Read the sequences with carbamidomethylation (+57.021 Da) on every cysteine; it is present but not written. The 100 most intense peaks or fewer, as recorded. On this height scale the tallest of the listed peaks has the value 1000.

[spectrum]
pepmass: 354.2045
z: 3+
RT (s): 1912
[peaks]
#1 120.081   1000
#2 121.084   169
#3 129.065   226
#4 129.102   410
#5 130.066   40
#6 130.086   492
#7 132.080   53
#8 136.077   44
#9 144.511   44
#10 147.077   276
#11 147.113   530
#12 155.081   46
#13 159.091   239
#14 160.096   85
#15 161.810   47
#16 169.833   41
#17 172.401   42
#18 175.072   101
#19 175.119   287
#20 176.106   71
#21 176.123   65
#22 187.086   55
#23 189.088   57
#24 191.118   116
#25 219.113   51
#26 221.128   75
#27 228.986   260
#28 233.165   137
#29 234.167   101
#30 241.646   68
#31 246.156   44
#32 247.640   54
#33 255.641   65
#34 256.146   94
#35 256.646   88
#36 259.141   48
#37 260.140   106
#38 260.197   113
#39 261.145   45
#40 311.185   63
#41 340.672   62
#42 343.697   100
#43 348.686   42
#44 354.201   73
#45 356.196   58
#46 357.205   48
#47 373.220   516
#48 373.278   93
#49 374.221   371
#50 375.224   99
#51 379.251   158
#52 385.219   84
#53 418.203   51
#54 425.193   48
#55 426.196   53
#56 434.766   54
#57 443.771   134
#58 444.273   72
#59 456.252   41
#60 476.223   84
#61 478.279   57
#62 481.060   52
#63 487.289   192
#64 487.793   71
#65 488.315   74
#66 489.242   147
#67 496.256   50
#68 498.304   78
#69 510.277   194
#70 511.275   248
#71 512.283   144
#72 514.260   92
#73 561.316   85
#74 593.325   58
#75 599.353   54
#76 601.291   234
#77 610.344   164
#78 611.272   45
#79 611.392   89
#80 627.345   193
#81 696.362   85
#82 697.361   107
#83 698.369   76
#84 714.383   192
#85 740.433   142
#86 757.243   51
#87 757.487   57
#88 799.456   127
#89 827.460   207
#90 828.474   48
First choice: SSEIRDLLK
Probability correct: 99%
Formula: C45H81N13O16; Theoretical neutral mass: 1059.5924 Da; Mass error: -0.7 ppm; Share of listed intensity explained: 26%; Cleavages seen: 6 of 8; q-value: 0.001; Precursor neutral mass: 1059.592 Da; Stretches of unproven order: I4-D6
Peaks accounted for:
129.10: y1-H2O
130.09: y1-NH3
147.08: a2
147.11: y1
175.07: b2
260.20: y2
373.28: y3
379.25: y6++
385.22: internal IRD
434.77: y7-H2O++
443.77: y7++
444.27: y7++ 13C
478.28: y8-H2O++
487.29: y8++
487.79: y8++ 13C
498.30: internal IRDL
514.26: internal EIRD
757.49: y6

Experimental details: Sample details: organism: Metallosphaera javensis; material: whole cells; treatment: none (host monoculture). The protease used was trypsin. Instrument and fragmentation method: Orbitrap Exploris 480, HCD.